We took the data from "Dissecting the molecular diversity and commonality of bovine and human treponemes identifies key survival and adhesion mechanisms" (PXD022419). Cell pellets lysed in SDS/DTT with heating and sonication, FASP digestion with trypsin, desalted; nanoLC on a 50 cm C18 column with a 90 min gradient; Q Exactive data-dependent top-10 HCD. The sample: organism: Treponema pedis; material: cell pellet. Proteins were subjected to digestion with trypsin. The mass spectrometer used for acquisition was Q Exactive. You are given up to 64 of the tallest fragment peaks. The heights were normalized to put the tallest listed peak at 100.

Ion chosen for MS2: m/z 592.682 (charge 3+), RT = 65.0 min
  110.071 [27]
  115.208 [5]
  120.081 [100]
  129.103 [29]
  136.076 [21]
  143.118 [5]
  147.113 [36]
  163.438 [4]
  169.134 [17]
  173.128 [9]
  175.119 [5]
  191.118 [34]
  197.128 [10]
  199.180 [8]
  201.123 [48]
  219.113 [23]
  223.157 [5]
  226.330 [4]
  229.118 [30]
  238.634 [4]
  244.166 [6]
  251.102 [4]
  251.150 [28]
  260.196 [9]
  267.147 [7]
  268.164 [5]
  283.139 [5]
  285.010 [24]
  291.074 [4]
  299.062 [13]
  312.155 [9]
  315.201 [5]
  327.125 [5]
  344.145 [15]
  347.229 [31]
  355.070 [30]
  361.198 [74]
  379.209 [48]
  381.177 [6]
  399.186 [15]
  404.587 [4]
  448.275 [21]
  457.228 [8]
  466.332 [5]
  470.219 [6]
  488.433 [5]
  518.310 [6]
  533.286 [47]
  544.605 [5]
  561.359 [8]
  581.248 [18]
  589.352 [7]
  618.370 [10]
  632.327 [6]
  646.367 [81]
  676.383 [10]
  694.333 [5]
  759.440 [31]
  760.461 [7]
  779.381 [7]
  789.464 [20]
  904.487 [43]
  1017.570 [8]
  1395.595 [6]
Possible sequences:
  HLQPGLLLDLDITSIK (prob. 0.50)
  HLQPGLLLDIDITSIK (prob. 0.50)
Marked peaks for the leading candidate:
  646.367 b6
  361.198 b3-H2O
  379.209 b3
  201.123 internal-SI
  533.286 b5
  904.487 y8
  147.113 y1
  347.229 y3
  759.440 b7
  229.118 internal-LD
  129.103 y1-H2O
  251.150 b2
  110.071 imm(H)
  448.275 y4
  789.464 y7
  344.145 internal-DLD
  618.370 a6
  676.383 y6
  173.128 internal-SI-CO
  260.196 y2
  1017.570 y9
  457.228 internal-LDLD
  561.359 y5
  267.147 b5^2+
  283.139 internal-QPG
  268.164 internal-PGL
  223.157 a2
  238.634 b4^2+